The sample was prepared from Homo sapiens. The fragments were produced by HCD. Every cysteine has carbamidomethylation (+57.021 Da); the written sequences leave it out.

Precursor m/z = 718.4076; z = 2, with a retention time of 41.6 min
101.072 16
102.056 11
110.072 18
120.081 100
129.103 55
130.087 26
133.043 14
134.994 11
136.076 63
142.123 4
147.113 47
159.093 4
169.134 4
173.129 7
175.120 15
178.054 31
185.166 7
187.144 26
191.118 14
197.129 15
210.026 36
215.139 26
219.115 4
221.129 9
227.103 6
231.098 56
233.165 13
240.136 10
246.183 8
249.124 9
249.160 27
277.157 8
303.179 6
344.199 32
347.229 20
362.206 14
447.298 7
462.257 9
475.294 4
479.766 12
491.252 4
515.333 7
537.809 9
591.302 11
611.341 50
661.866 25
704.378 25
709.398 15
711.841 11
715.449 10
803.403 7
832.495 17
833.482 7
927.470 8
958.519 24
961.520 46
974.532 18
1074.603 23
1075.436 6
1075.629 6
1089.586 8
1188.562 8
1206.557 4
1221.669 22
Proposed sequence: LTFLEKLEDTVK
Conf.: 99%
Mods: none | Calculated monoisotopic mass: 1434.7970 Da | Cleavages seen: 10 of 11 | Protein match: Unconventional myosin-Ic (MYO1C, O00159) | Position in protein: 507-518 | Species: Homo sapiens | Measured neutral mass: 1434.801 Da | Residues whose order the peaks leave open: E5-K6
Marked peaks: 120.081 (Imm-F), 129.103 (y(1)-H2O), 611.341 (y(10) 2+), 147.113 (y(1)), 961.520 (y(8)), 344.199 (b(3)-H2O), 215.139 (b(2)), 187.144 (a(2)), 130.087 (y(1)-NH3), 661.866 (y(11) 2+), 704.378 (y(6)), 1074.603 (y(9)), 1221.669 (y(10)), 347.229 (y(3)), 709.398 (prec-H2O 2+), 197.129 (b(2)-H2O), 362.206 (b(3)), 591.302 (y(5)), 102.056 (Imm-E), 221.129 (internal TF-CO), 537.809 (y(9) 2+), 462.257 (y(4)), 249.124 (internal TF), 246.183 (y(2)), 1089.586 (b(9)), 447.298 (a(4)), 491.252 (internal TFLE), 475.294 (b(4))